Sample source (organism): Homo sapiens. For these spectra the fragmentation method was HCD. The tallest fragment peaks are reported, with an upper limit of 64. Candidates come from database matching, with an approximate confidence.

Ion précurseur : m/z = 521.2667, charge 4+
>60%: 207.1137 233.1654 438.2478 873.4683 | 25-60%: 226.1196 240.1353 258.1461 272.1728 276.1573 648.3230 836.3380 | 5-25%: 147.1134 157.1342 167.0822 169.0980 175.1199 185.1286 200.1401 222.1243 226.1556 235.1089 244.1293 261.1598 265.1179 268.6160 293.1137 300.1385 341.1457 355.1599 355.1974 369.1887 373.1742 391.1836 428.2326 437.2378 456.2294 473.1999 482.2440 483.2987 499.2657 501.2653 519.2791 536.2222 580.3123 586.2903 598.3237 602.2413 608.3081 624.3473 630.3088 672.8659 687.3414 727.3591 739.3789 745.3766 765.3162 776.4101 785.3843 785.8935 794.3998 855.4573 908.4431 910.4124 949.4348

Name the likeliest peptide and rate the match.
1. FLAYEDKNDIPKEKDEK | 99%

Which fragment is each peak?
147.1134 y1, 157.1342 internal LA-28, 185.1286 internal LA, 207.1137 internal AY-28, 226.1556 internal PK, 233.1654 a2, 235.1089 internal AY, 244.1293 internal DK, 258.1461 y2-18, 261.1598 b2, 265.1179 internal YE-28, 276.1573 y2, 293.1137 internal YE, 355.1974 internal PKE, 373.1742 y3-18, 391.1836 y3, 428.2326 y7-18^2, 437.2378 y7^2, 456.2294 y15^4, 473.1999 internal DKND, 501.2653 y4-18, 519.2791 y4, 598.3237 internal PKEKD, 608.3081 y10^2, 630.3088 y5-18, 648.3230 y5, 727.3591 internal PKEKDE, 776.4101 y6, 785.3843 y13-18^2, 785.8935 y13-17^2, 794.3998 y13^2, 855.4573 y7-18, 873.4683 y7